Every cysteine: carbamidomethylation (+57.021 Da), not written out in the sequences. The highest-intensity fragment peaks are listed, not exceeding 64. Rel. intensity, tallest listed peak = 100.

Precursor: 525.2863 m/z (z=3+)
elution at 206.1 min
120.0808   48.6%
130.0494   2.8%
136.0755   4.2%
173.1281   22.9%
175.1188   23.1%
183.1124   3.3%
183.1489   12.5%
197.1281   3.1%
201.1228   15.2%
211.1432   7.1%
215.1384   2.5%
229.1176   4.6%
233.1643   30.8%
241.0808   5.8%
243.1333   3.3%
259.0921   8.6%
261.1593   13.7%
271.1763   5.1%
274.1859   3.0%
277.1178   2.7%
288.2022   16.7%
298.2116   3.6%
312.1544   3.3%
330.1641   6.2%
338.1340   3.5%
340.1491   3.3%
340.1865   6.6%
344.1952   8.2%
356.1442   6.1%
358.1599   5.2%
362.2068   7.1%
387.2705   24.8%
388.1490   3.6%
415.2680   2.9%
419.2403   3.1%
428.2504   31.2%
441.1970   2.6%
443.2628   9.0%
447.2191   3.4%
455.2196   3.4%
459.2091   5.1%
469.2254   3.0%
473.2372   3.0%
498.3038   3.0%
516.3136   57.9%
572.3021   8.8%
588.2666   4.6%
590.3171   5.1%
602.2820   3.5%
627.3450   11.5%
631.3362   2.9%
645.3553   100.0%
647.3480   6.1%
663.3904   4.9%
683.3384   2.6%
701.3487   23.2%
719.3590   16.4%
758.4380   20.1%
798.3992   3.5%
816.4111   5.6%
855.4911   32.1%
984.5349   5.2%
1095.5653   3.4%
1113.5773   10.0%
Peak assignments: [(175.1188, "y1 +R"), (288.2022, "y2 +L"), (387.2705, "y3 +V"), (516.3136, "y4 +E"), (645.3553, "y5 +E"), (758.4380, "y6 +L"), (855.4911, "y7 +P"), (428.2504, "y7^2"), (984.5349, "y8 +E"), (1113.5773, "y9 +E"), (261.1593, "b2 +FL"), (362.2068, "b3 +T"), (590.3171, "b5 +VE"), (719.3590, "b6 +E"), (816.4111, "b7 +P"), (271.1763, "y2-NH3"), (498.3038, "y4-H2O"), (627.3450, "y5-H2O"), (419.2403, "y7-H2O^2"), (1095.5653, "y9-H2O"), (344.1952, "b3-H2O"), (443.2628, "b4-H2O"), (572.3021, "b5-H2O"), (701.3487, "b6-H2O"), (798.3992, "b7-H2O"), (233.1643, "a2"), (173.1281, "internal-TV-CO"), (183.1124, "internal-TV-H2O"), (183.1489, "internal-PL-CO"), (197.1281, "internal-LT-H2O"), (201.1228, "internal-TV"), (211.1432, "internal-PL"), (215.1384, "internal-LT"), (229.1176, "internal-VE"), (241.0808, "internal-EE-H2O"), (243.1333, "internal-LE"), (259.0921, "internal-EE"), (312.1544, "internal-TVE-H2O"), (330.1641, "internal-TVE"), (338.1340, "internal-EEP-H2O"), (340.1491, "internal-VEE-H2O"), (340.1865, "internal-EPL"), (356.1442, "internal-EEP"), (358.1599, "internal-VEE"), (459.2091, "internal-TVEE"), (469.2254, "internal-EEPL"), (120.0808, "imm. F")]
Suggested sequence: FLTVEEPLEEVLR [99%]
Modified residues: none
Molecular formula: C72H116N16O23
Precursor mass error: -1.8 ppm
Backbone bonds with an ion: 11 of 12
Precursor neutral mass: 1572.837 Da
Stretches of unproven order: F1-L2

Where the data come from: Sample conditions: organism: Synechococcus; treatment: uninfected. The proteins underwent trypsin digestion. MS instrument: Q Exactive | fragmentation: HCD.